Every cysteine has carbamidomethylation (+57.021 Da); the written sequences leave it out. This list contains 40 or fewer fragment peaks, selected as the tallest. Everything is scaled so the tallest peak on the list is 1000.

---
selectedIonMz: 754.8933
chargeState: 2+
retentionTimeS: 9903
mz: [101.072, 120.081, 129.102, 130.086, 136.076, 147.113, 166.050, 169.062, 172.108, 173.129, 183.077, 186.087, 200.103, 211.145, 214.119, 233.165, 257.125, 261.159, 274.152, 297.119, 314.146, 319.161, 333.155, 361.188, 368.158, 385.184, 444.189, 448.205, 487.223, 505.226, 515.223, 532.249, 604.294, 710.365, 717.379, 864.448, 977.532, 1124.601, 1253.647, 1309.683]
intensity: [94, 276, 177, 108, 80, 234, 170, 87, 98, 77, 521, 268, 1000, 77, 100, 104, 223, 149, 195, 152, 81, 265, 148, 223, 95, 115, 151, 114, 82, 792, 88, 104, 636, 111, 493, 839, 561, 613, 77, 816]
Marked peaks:
147.113: y1
319.161: y3
448.205: y4
505.226: y5
604.294: y6
717.379: y7
864.448: y8
977.532: y9
1124.601: y10
1309.683: y12
200.103: b2
257.125: b3
385.184: b4
532.249: b5
129.102: y1-H2O
130.086: y1-NH3
710.365: y13-H2O++
183.077: b2-NH3
368.158: b4-NH3
515.223: b5-NH3
172.108: a2
186.087: internal QG
233.165: internal FL-CO
261.159: internal FL
314.146: internal QGQ
333.155: internal GQF
101.072: imm Q
120.081: imm F
Suggested sequence: AQGQFLFIVGEGDK, 0.99
Elemental formula: C69H105N17O21; Theoretical neutral mass: 1507.7671 Da; Source protein: Bile acid-CoA:amino acid N-acyltransferase (BAAT, Q14032); Position in protein: 316-329; Organism: Homo sapiens; Measured neutral mass: 1507.772 Da; Order not shown by the fragments: A1-Q2, G12-D13

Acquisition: The biological source of the sample is Homo sapiens. The sample: method: Q Exactive, LC-MS/MS. Fragmentation was carried out by HCD.